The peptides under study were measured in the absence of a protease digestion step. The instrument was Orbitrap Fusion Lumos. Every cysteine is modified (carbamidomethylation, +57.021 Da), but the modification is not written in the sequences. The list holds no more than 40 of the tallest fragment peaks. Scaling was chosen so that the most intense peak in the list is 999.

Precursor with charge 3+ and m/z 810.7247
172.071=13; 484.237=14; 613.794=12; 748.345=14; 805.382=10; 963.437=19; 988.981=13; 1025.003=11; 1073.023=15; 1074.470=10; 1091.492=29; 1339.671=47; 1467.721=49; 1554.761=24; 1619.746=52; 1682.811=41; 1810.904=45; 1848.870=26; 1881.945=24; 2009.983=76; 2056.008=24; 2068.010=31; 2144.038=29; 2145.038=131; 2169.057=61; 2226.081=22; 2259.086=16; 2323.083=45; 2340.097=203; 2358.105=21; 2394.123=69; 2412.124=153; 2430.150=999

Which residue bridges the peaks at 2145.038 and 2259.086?
Subtraction gives 114.048, which matches the residue mass of asparagine (N) (114.043).

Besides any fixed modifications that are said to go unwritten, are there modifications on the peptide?
No modifications to list.

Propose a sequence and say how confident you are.
#1 GNNPAKNRDASTLQSQKAEGTGDA (prob. 99%)

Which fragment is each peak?
2430.150  parent
2145.038  y21
2169.057  b21
1467.721  b14
1339.671  b13
1810.904  b17
2323.083  b23-H2O
1682.811  b16
2068.010  b20
1091.492  y11
1848.870  y18
1881.945  b18
1554.761  b15
2226.081  b22
963.437  y10
2259.086  y22
1073.023  y21²⁺
484.237  b9²⁺
748.345  y8
172.071  b2
988.981  y19²⁺
613.794  b12²⁺
1074.470  y11-NH3

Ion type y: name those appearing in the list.
y8, y10, y11, y18, y19, y21 and y22.

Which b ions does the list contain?
b2, b9, b12, b13, b14, b15, b16, b17, b18, b20, b21 and b22.